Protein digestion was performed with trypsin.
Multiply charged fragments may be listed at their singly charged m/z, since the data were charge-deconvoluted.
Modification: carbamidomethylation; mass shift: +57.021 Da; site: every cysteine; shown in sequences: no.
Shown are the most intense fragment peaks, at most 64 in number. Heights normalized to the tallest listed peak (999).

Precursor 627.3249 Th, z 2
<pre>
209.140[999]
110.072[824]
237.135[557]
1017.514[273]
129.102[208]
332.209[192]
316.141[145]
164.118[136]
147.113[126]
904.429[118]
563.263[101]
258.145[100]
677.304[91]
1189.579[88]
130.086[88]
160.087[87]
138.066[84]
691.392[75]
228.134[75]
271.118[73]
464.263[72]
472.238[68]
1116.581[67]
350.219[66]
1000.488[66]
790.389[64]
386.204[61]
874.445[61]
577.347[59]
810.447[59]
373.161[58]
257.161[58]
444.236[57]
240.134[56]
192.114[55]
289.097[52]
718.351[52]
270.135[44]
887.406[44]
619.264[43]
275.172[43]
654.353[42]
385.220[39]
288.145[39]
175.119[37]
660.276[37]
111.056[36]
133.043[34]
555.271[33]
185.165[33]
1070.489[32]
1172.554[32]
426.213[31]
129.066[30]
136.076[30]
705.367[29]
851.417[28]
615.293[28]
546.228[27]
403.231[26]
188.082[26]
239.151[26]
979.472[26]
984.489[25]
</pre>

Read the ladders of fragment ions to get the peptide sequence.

A neutral mass of 1252.635 Da follows from the precursor at m/z 627.3249 with charge 2+.

y-ion ladder, read starting at the C-terminus, from H2O plus a proton (19.018):
y1 147.113: +128.095 = K
y2 275.172: +128.059 = Q
y3 403.231: +128.059 = Q
y4 563.263: +160.032 = C(+57.02)
y5 677.304: +114.041 = N
y6 790.389: +113.085 = L/I
y7 904.429: +114.040 = N
y8 1017.514: +113.085 = L/I
y9 1116.581: +99.067 = V
What is left from the last y ion to MH+: 137.06 = H

b ions, from the N-terminus, starting at a proton (1.007):
b2 237.135: +236.128 = a gap (could be H + V, in either order)
b3 350.219: +113.084 = L/I
b4 464.263: +114.044 = N
b5 577.347: +113.084 = L/I
b6 691.392: +114.045 = N
b7 851.417: +160.025 = C(+57.02)
b8 979.472: +128.055 = Q
Beyond the last b ion, up to the whole peptide (MH+, less water): 256.16 = a gap (could be K + Q, in either order)

Sequence matched: HVINLNCQQK (theoretical mass 1252.635 Da). Caveat: nothing in these steps tells L from I.

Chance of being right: 99%
Peak identities: y_1 +K (147.113), y_2 +Q (275.172), y_3 +Q (403.231), y_4 +C (563.263), y_5 +N (677.304), y_6 +L (790.389), y_7 +N (904.429), y_8 +I (1017.514), y_9 +V (1116.581), b_2 +HV (237.135), b_3 +I (350.219), b_4 +N (464.263), b_5 +L (577.347), b_6 +N (691.392), b_7 +C (851.417), b_7++ (426.213), b_8 +Q (979.472), y_1-H2O (129.102), y_1-NH3 (130.086), y_2-H2O (257.161), y_2-NH3 (258.145), y_3-H2O (385.220), y_3-NH3 (386.204), y_4-NH3 (546.228), y_5-NH3 (660.276), y_7-NH3 (887.406), y_8-NH3 (1000.488), b_3-H2O (332.209), a_2 (209.140), int. IN (228.134), int. CQ (289.097), imm(H) (110.072), imm(C(cam)) (133.043)